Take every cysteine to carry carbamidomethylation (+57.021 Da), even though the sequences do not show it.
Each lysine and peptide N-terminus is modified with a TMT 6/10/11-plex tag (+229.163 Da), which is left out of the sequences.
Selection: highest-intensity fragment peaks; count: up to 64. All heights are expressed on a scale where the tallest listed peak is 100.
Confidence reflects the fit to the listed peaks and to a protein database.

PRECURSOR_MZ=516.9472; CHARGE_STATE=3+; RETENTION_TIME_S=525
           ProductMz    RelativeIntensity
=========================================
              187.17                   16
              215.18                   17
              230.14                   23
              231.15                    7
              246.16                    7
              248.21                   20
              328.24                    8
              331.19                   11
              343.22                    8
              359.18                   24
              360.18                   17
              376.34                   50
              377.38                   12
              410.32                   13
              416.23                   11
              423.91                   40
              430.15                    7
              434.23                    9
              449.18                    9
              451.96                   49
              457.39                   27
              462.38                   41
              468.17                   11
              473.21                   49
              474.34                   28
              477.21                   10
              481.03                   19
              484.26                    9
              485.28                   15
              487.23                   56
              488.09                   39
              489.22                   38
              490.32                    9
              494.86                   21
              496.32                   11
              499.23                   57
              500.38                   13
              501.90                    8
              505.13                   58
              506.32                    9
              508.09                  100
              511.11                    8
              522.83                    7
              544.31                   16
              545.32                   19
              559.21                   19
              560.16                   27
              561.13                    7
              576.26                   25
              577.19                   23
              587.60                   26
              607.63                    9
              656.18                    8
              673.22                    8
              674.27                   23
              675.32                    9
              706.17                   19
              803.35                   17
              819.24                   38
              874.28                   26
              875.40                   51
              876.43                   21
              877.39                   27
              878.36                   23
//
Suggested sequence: EQESQAAAEK (99%)
PTMs: only the fixed ones; Chemical formula: C59[13C]8H111N15[15N]2O24; Precursor error: +0.0 ppm; Backbone bonds with an ion: 7 of 9; Stretches of unproven order: Q2-S4
Peak assignments: 331.19 [a1], 359.18 [b1], 376.34 [y1], 377.38 [y1 13C], 416.23 [b5^2], 423.91 [y6^2], 451.96 [b6^2], 487.23 [b2 or b7^2], 505.13 [y2], 506.32 [y2 13C], 511.11 [precursor-H2O^3], 576.26 [y3]

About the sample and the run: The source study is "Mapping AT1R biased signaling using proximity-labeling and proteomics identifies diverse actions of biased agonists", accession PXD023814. Sample source (organism): Homo sapiens. Sample details: material: cells (streptavidin-enriched proximity-labeled proteins); genotype: doxycycline-inducible AT1R-APEX overexpression; extract: biotin-streptavidin enrichment; method: TMT multiplexed labeling, Orbitrap. Enzymatic digestion was performed using trypsin. How were the ions fragmented? By CID. Fragment masses are of low resolution, good to about 0.5 m/z.